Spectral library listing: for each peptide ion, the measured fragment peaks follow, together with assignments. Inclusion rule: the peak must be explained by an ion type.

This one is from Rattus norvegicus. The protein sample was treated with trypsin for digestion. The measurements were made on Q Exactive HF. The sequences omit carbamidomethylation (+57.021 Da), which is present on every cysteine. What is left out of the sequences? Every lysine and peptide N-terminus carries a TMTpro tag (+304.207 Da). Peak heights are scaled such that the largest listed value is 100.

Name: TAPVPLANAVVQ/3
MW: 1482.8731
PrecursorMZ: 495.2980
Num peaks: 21
147.076 63 y1
229.118 3 y2-NH3
246.145 16 y2
257.124 8 int(ANA)
282.181 15 int(PLA)
285.156 4 int(NAV)
305.214 7 tag ion
356.192 4 int(ANAV)
396.224 20 int(PLAN)
406.262 16 b1
449.305 5 a2
459.289 7 b2-H2O
467.261 27 int(PLANA)
478.302 8 int(PVPLA)
566.330 9 int(PLANAV)
574.352 15 b3
645.426 20 a4
673.421 100 b4
770.473 22 b5
883.557 11 b6
1139.674 10 b9
Confidence: 99%

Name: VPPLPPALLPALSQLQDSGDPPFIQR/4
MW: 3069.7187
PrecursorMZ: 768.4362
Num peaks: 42
120.081 12 imm(F)
141.102 2 int(PA-CO)
169.097 6 int(PA)
175.119 4 y1
195.113 2 int(PP)
201.123 1 int(LS)
216.098 3 int(SQ)
242.150 2 int(QL)
244.093 1 int(QD)
266.150 11 int(PPA)
282.182 7 int(PAL)
303.178 4 y2
305.214 5 tag ion
308.198 2 int(PPL)
329.182 2 int(LSQ)
376.288 5 a1
379.235 7 int(LPPA)
395.265 2 int(PALL)
404.283 52 b1
416.262 3 y3
492.318 9 int(PPALL)
497.272 2 int(PALSQ)
501.335 9 b2
563.327 2 y4
598.388 4 b3
660.380 7 y5
683.478 5 a4
711.473 50 b4
740.406 4 y6-NH3
757.435 100 y6
872.461 2 y7
929.484 3 y8
976.616 4 b7
1016.516 6 y9
1089.698 5 b8
1131.543 8 y10
1202.786 2 b9
1242.578 2 y11-NH3
1259.602 6 y11
1372.684 3 y12
1587.778 2 y14
1868.950 5 y17
Confidence: 99%

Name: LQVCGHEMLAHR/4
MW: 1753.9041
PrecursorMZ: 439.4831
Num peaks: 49
110.071 78 imm(H)
156.592 4 y2++
158.092 4 y1-NH3
167.093 12 int(GH-CO)
175.119 42 y1
195.087 16 int(GH)
209.103 4 int(AH)
239.114 4 int(HE-CO)
249.098 2 int(HE-H2O)
260.106 2 int(VC)
267.109 9 int(HE)
295.151 6 y2-NH3
305.214 78 tag ion
312.178 20 y2
324.130 8 int(GHE)
355.118 14 int(CGH)
366.188 4 y3-NH3
383.215 36 y3
390.303 26 a1
418.298 100 b1
479.272 2 y4-NH3
484.160 11 int(CGHE)
496.299 27 y4
518.362 6 a2
529.330 4 b2-NH3
546.357 48 b2
546.744 6 y9-H2O++
610.311 3 y5-NH3
627.339 57 y5
628.398 4 b3-NH3
645.425 6 b3
738.371 8 y6-H2O
739.357 5 y6-NH3
756.381 91 y6
845.451 3 b5-NH3
862.477 4 b5
893.440 48 y7
933.436 3 y8-NH3
950.462 47 y8
971.540 5 a6
982.509 6 b6-NH3
999.535 5 b6
1093.467 14 y9-NH3
1100.585 2 a7
1110.491 56 y9
1111.553 8 b7-NH3
1128.579 12 b7
1209.561 12 y10
1320.593 19 y11-NH3
Confidence: 99%

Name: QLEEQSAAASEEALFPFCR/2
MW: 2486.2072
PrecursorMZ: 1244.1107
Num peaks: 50
175.119 5 y1
305.214 4 tag ion
318.123 2 y2-NH3
335.149 1 y2
405.158 1 int(PFC)
405.278 4 a1
433.272 20 b1
518.362 2 a2
546.357 8 b2
562.243 7 y4-NH3
579.270 20 y4
647.404 2 a3
675.398 12 b3
709.312 3 y5-NH3
726.338 10 y5
776.447 2 a4
804.441 11 b4
839.422 4 y6
904.506 2 a5
910.459 12 y7
932.498 8 b5
1001.523 3 b6-H2O
1019.532 8 b6
1039.501 8 y8
1062.575 1 a7
1072.558 4 b7-H2O
1090.569 7 b7
1161.601 15 b8
1168.543 3 y9
1232.643 7 b9
1255.575 9 y10
1319.677 2 b10
1326.613 10 y11
1397.650 10 y12
1430.707 1 b11-H2O
1448.719 2 b11
1468.687 8 y13
1555.719 12 y14
1577.759 4 b12
1648.797 4 b13
1666.753 3 y15-NH3
1683.776 8 y15
1761.881 4 b14
1794.808 1 y16-H2O
1812.821 9 y16
1908.949 3 b15
1923.851 1 y17-H2O
1941.862 7 y17
2054.946 7 y18
2487.211 100 parent
Confidence: 99%

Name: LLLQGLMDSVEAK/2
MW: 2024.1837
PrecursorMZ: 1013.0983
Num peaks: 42
305.214 15 tag ion
390.304 14 a1
418.298 47 b1
451.320 25 y1
503.387 4 a2
522.357 23 y2
531.383 45 b2
616.472 5 a3
633.389 3 y3-H2O
644.467 35 b3
651.400 22 y3
744.531 4 a4
750.468 7 y4
772.525 30 b4
819.491 2 y5-H2O
829.546 21 b5
837.500 30 y5
914.636 7 a6
935.508 1 y6-NH3
942.631 23 b6
952.527 14 y6
1065.559 1 y7-H2O
1073.671 9 b7
1083.568 19 y7
1171.673 1 b8-NH3
1188.698 24 b8
1196.653 7 y8
1235.667 2 y9-H2O
1247.738 1 a9
1253.673 28 y9
1257.721 3 b9-H2O
1275.732 11 b9
1356.790 7 b10-H2O
1363.721 1 y10-H2O
1364.710 10 y10-NH3
1374.801 7 b10
1381.732 13 y10
1494.817 11 y11
1503.842 13 b11
1574.879 7 b12
1607.900 10 y12
2025.192 100 parent
Confidence: 99%

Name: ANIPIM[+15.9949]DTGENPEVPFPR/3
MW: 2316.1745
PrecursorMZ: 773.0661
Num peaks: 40
120.081 10 imm(F)
175.119 10 y1
183.149 10 int(IP-CO)
199.108 4 int(PE-CO)
211.144 6 int(IP)
212.103 3 int(NP)
227.103 11 int(PE)
255.145 11 y2-NH3
263.070 7 int(M[+15.9949]D)
272.172 8 y2
305.214 9 tag ion
326.171 4 int(PEV)
341.145 2 int(ENP)
348.257 5 a1
358.178 10 int(PIM[+15.9949])
376.252 8 b1
419.240 4 y3
473.206 9 int(PIM[+15.9949]D)
499.267 4 y4-NH3
516.293 55 y4
575.384 23 a3
603.379 100 b3
615.361 18 y5
700.432 9 b4
744.403 6 y6
785.520 5 a5
813.516 24 b5
841.457 57 y7
896.557 2 b6-CH4SO
938.474 3 y8-NH3
955.500 21 y8
960.552 6 b6
1075.581 3 b7
1084.543 7 y9
1141.564 23 y10
1242.612 9 y11
1339.618 3 y12-H2O
1357.639 12 y12
1440.676 10 y13-CH4SO
1504.675 3 y13
Confidence: 99%